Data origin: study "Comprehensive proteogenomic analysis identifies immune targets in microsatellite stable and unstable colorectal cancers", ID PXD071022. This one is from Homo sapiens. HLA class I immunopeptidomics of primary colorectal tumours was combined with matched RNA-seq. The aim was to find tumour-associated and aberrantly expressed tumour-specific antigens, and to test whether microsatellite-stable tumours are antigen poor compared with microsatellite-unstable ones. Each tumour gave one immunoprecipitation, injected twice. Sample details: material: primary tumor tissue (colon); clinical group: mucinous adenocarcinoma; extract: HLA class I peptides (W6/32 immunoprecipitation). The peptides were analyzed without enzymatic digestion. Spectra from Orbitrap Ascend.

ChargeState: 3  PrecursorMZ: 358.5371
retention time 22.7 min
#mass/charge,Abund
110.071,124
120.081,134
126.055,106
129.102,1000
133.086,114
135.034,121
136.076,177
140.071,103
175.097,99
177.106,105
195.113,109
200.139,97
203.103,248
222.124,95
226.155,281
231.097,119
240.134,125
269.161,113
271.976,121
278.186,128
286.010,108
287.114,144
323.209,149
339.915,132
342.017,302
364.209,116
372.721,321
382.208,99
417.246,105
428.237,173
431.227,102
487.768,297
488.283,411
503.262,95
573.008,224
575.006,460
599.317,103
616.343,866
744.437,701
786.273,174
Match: VTEKQAREL
Reliability: very strong
Mods: none
Chemical formula: C45H80N14O16
Theoretical neutral mass: 1072.5877 Da
Error: +1.7 ppm
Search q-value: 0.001
From protein: Signal transducer and activator of transcription 6 (STAT6, P42226)
Protein's organism: Homo sapiens
Neutral mass: 1072.589 Da
Order not fixed by the main ion series: T2-E3, R7-L9
Peak assignments: 364.21 y6-NH3²⁺, 372.72 y6²⁺, 417.25 y3, 428.24 y7-H2O²⁺, 487.77 y8²⁺, 488.28 y4, 599.32 y5-NH3, 616.34 y5, 744.44 y6